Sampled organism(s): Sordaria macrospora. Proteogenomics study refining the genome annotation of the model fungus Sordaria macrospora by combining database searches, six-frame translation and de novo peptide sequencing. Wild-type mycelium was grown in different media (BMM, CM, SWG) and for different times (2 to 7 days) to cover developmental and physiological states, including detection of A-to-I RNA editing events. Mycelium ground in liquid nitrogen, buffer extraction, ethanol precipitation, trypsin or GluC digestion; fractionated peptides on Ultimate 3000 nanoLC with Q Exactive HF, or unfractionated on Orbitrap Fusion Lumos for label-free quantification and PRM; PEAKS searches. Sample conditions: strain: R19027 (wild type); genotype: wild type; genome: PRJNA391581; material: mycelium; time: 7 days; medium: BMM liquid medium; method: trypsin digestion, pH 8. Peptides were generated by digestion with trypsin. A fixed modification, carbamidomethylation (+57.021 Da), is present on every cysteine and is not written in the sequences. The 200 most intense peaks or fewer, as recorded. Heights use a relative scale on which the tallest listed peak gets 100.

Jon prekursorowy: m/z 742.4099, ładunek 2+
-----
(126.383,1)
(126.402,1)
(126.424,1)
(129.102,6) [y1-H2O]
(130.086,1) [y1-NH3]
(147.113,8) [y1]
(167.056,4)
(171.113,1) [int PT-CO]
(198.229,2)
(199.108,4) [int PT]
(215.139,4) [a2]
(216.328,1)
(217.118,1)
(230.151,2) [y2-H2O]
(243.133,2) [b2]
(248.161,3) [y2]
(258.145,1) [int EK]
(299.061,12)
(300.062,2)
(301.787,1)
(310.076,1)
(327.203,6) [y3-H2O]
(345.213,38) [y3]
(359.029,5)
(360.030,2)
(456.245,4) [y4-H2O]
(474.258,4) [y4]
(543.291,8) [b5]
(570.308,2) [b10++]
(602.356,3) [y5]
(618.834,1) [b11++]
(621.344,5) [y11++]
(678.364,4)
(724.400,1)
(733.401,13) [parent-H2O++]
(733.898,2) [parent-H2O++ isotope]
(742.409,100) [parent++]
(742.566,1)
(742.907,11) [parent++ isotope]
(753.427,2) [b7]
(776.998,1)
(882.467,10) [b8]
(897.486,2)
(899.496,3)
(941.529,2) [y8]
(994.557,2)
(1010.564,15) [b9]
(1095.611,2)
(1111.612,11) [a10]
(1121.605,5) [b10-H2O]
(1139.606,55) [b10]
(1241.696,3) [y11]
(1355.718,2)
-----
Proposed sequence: IESGRPIEKEPTK
P(correct): 0.99
Next best: nothing close
Molecular formula: C64H110N18O22 | Mass error: +0.7 ppm | Intensity explained: 86% | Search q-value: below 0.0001 | From protein: Septin-type G domain-containing protein (SMACR_00919, A0A8S8ZRU6) | Species: Sordaria macrospora | Precursor neutral mass: 1482.805 Da